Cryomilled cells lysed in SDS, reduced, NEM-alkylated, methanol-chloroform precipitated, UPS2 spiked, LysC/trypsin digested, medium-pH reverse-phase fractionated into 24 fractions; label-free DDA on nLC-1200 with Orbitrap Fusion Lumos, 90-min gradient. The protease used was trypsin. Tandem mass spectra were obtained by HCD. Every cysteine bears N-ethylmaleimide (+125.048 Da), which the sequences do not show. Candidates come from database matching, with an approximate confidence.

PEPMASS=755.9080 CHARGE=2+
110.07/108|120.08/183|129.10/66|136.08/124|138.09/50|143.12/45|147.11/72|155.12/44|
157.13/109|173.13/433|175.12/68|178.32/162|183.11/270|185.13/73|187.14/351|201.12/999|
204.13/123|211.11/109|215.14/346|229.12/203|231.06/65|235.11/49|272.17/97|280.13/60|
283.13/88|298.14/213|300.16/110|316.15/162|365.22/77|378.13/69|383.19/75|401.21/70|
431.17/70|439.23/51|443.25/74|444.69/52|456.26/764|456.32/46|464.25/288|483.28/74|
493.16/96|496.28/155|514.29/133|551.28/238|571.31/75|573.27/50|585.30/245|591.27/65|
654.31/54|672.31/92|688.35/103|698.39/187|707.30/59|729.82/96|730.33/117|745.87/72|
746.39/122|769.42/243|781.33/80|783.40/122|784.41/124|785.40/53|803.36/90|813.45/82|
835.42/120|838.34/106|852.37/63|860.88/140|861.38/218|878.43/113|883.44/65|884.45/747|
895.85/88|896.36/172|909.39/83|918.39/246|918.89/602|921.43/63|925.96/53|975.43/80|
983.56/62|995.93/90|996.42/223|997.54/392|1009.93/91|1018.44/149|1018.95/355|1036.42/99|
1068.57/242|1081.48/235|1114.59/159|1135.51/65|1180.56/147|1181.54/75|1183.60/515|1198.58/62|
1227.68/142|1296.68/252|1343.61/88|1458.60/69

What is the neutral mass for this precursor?
M = (m/z − 1.00728) × 2 = 1509.801 Da.

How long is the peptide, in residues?
Residue count: 14.

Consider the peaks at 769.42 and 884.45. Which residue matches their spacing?
The spacing of 115.03 matches aspartate (D), whose residue mass is 115.03.

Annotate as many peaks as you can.
* 175.12 = y1
* 187.14 = a2
* 215.14 = b2
* 300.16 = internal LDA
* 439.23 = y4-NH3
* 443.25 = b4
* 456.26 = y4
* 496.28 = b5-H2O
* 514.29 = b5
* 585.30 = y5
* 698.39 = y6
* 769.42 = y7
* 813.45 = b8
* 884.45 = y8
* 997.54 = y9
* 1068.57 = y10
* 1183.60 = y11
* 1296.68 = y12

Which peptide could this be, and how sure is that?
TLLDAIDAIEPPSR
Conf.: 99%

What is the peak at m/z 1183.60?
m/z 1183.60 is identified as y11, representing the last 11 residues (DAIDAIEPPSR), charge 1+.

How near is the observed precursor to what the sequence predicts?
The calculated value is m/z 755.9092, and the resulting error is -1.6 ppm.

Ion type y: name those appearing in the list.
y1, y4, y5, y6, y7, y8, y9, y10, y11 and y12.